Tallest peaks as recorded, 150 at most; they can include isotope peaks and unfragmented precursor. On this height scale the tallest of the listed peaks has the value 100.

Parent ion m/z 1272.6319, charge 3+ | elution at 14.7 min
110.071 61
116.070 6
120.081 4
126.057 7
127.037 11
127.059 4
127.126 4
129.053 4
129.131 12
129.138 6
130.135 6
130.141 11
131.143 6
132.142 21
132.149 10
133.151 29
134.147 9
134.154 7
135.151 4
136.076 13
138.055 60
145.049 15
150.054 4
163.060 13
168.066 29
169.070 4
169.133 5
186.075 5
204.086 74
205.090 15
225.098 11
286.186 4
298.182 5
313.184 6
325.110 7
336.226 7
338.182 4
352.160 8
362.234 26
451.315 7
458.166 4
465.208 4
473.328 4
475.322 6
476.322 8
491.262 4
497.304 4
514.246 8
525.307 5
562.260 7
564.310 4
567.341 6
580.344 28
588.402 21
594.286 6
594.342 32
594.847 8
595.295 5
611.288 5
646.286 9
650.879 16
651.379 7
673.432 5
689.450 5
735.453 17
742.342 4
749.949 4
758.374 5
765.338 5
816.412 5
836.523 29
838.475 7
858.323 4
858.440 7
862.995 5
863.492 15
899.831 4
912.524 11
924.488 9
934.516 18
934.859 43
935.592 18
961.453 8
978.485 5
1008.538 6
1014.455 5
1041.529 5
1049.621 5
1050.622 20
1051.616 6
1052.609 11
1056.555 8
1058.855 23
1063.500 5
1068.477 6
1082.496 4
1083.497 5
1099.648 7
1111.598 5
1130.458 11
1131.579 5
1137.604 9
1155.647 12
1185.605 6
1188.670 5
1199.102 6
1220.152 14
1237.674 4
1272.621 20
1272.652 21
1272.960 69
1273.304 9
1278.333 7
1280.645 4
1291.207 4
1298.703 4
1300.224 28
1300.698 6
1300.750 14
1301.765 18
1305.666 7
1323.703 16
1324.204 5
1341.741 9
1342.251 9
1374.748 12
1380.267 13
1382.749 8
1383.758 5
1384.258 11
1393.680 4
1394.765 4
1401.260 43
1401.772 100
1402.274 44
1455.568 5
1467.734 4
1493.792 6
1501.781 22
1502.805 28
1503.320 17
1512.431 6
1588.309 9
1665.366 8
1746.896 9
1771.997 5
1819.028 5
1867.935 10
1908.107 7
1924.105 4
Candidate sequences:
1) (+304.21)-GLLTFVDHLPVTQVVIGDTN(+1216.42)R picked at isotope +1, 0.90
PTMs: a TMTpro tag on the N-terminus and an N-glycan of composition HexNAc2Hex5 on N20
Monoisotopic mass: 3813.8730 Da
Explained intensity: 47%
Source protein: Contactin-associated protein 1 (CNTNAP1, P78357)
Protein positions: 744-764
Stretches of unproven order: P10-Q13, V14-I16, G17-T19, N20-R21
Interpreted peaks: Y1^2 iso1 1401.772 | ox HexNAc 204.086 | imm. H 110.071 | ox HexNAc fragment 138.055 | Y1^2 iso2 1402.274 | Y1^2 1401.260 | b(8)^2 594.342 | b(5) 836.523 | ox HexNAc-2H2O 168.066 | reporter ion 133.151 | Y2^2 1502.805 | b(1) 362.234 | b(3) 588.402 | reporter ion 132.142 | b(7) 1050.622 | b(6) 935.592 | Y1^3 934.516 | b(9)^2 650.879 | ox HexNAc iso1 205.090 | b(13)^2 863.492 | b(9) 1300.750 | reporter ion 129.131 | b(19)^2 1155.647 | reporter ion 130.141 | reporter ion 132.149 | reporter ion 134.147 | b(8)^2 iso1 594.847 | int(VDH) 352.160 | reporter ion 134.154 | b(9)^2 iso1 651.379 | y(5) 562.260 | reporter ion 130.135 | reporter ion 131.143 | reporter ion 129.138 | b(2) 475.322 | b(7) iso1 1051.616 | b(4) 689.450 | ox HexNAc-H2O 186.075 | reporter ion 135.151 | reporter ion 127.126 | ox HexNAc-2H2O iso1 169.070

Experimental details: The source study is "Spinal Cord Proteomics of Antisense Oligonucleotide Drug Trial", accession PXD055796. Species of origin: Homo sapiens. Enzymatic digestion was performed using trypsin. Peptides were fragmented with HCD and the spectra were recorded on Orbitrap Astral.